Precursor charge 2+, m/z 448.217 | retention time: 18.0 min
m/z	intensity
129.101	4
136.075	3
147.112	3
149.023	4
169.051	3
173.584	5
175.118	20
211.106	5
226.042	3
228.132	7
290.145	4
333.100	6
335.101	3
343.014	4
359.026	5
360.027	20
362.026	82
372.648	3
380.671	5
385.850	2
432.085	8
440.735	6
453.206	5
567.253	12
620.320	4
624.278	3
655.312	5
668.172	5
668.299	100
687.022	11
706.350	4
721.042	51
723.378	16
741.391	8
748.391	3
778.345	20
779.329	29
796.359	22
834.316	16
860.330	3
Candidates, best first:
* VQTNYDR 0.99
Modifications: none
Cleavages seen: 6 of 6
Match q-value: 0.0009
Taxon: Homo sapiens
Neutral mass: 894.419 Da
Termini: one end was not made by the enzyme
Stretches of unproven order: none
Identified fragments: 136.075 imm Y; 175.118 y1; 211.106 b2-NH3; 228.132 b2; 290.145 y2; 453.206 y3; 567.253 y4; 668.299 y5; 778.345 y6-H2O; 779.329 y6-NH3; 796.359 y6

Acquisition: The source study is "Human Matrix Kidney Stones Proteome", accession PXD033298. This sample is of Homo sapiens origin. Experimental condition: material: kidney matrix stone; clinical group: nephrolithiasis; extract: guanidine HCl/EDTA protein extract, tryptic digest. The protease used was trypsin. Run on Orbitrap Fusion.